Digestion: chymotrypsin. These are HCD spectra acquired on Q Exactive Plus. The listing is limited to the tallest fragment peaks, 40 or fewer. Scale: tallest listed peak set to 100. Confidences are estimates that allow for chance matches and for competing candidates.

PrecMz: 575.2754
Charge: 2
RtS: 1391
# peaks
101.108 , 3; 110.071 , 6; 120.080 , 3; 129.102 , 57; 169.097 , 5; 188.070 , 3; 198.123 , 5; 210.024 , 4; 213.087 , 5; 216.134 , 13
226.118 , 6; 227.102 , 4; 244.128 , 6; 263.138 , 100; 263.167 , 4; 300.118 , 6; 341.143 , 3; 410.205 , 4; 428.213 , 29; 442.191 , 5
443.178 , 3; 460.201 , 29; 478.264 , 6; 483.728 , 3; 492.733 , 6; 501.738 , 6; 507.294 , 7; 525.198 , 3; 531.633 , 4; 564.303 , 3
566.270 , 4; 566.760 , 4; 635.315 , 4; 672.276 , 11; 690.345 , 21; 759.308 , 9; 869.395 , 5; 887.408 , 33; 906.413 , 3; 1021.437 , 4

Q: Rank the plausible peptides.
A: KDTDPDSKPF
Estimated probability: 99%

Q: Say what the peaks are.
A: y2 = 263.14, y4 = 478.26, y6 = 690.35, y8 = 906.41, y9 = 1021.44, b2 = 244.13, b4 = 460.20, b6 = 672.28, b7 = 759.31, b8 = 887.41, b9^2 = 492.73, b2-H2O = 226.12, b2-NH3 = 227.10, b4-H2O = 442.19, b4-NH3 = 443.18, b8-H2O = 869.40, b9-H2O^2 = 483.73, a1 = 101.11, a2 = 216.13, precursor-H2O^2 = 566.27, precursor-NH3^2 = 566.76, int DP = 213.09, int PDS = 300.12, int PDSK = 428.21, imm. F = 120.08

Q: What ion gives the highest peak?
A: The identity of the m/z 263.138 peak is y2: the last 2 residues (PF), charge 1+.

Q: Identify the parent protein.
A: Septin-6 (SEPTIN6, Q14141), residues 309 to 318 (other genes whose proteins hold it: 1).